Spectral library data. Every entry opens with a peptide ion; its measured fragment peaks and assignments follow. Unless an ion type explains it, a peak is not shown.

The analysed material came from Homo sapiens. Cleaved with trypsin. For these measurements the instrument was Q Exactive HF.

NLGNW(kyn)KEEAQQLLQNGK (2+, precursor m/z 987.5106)
129.103 55 y1-H2O
147.113 28 y1
200.140 100 a2
204.135 55 y2
228.135 77 b2
242.151 20 QL internal
285.158 24 b3
301.152 27 y3-NH3
318.179 97 y3
399.202 24 b4
428.228 28 y4-H2O
429.212 62 y4-NH3
446.237 65 y4
559.322 75 y5
651.810 20 b11²⁺
672.408 39 y6
800.469 28 y7
846.417 27 b7
873.949 19 y15²⁺
874.446 26 y15²⁺+i
928.527 21 y8
975.458 26 b8
978.508 20 p-H2O²⁺
978.999 71 p-NH3²⁺
999.562 39 y9
1128.602 36 y10
1174.560 24 b10
1240.624 22 y11-NH3
1257.646 62 y11
1302.618 21 b11
1385.743 40 y12
1415.706 24 b12
1528.785 20 b13
Match confidence: 0.90

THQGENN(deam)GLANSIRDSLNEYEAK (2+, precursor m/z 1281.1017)
218.151 10 y2
239.115 74 b2
367.174 43 b3
510.258 17 y4
553.239 18 b5
639.298 10 y5
667.281 24 b6
753.346 10 y6
765.286 11 b7-NH3
782.310 100 b7
890.455 10 y16²⁺
953.455 20 y8
1026.479 10 b19²⁺
1108.019 10 b20²⁺
1153.538 26 y21-NH3²⁺
1162.051 15 y21²⁺
1162.549 25 y21²⁺+i
1164.019 10 b21-NH3²⁺
1172.528 24 b21²⁺
1173.031 41 b21²⁺+i
1208.049 18 b22²⁺
1208.550 30 b22²⁺+i
1272.100 24 p-H2O²⁺
1272.594 84 p-NH3²⁺
1608.743 11 b15
1762.880 10 y16-NH3
1779.905 79 y16
1894.931 11 y17
Match confidence: 0.99